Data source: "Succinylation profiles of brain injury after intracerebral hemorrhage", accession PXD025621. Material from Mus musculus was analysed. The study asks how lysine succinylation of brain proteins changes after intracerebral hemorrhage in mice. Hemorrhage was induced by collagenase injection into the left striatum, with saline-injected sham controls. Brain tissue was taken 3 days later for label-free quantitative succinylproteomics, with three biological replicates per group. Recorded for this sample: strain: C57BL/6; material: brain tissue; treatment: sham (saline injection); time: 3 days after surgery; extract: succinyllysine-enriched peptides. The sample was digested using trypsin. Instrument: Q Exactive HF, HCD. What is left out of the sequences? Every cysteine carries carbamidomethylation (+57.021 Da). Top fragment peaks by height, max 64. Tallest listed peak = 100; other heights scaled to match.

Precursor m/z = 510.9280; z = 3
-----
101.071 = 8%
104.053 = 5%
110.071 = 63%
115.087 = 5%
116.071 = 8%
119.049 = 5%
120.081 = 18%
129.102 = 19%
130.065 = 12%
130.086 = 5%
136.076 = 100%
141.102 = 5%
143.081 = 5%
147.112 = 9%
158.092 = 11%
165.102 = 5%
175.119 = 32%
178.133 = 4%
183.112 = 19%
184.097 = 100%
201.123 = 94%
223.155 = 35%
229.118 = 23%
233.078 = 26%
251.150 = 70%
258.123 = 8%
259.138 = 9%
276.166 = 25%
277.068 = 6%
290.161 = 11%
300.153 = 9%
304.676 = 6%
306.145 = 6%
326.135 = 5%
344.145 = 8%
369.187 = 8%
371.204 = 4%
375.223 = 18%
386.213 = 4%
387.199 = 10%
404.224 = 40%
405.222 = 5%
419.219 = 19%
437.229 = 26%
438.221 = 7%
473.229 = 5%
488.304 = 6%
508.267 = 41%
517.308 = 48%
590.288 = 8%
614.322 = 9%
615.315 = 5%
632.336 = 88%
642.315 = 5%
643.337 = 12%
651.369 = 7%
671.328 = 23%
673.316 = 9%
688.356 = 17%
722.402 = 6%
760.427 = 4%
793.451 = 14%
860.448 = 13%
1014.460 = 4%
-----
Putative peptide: HLWAYK[+100.0160]DLQTR
Est. probability: 90%
Also possible: none in contention
Elemental formula: C70H103N19O20; Monoisotopic mass: 1529.7627 Da; Mass error: -0.3 ppm; Share of listed intensity explained: 68%; Backbone bonds with an ion: 9 of 10; Residues the ladder does not order: H1-L2
Assignments:
imm Y 136.076
int DL-CO 201.123
y5 632.336
b2 251.150
imm H 110.071
y4 517.308
b4 508.267
y3 404.224
a2 223.155
y1 175.119
b3 437.229
y2 276.166
int DL 229.118
b5 671.328
b3-H2O 419.219
y10-H2O++ 688.356
y6 860.448
a5 643.337
y1-NH3 158.092
y3-NH3 387.199
y5-H2O 614.322
y2-NH3 259.138
imm Q 101.071
int WA 258.123
int K[+100.0160]D 344.145
y5-NH3 615.315
b7 1014.460
y3-H2O 386.213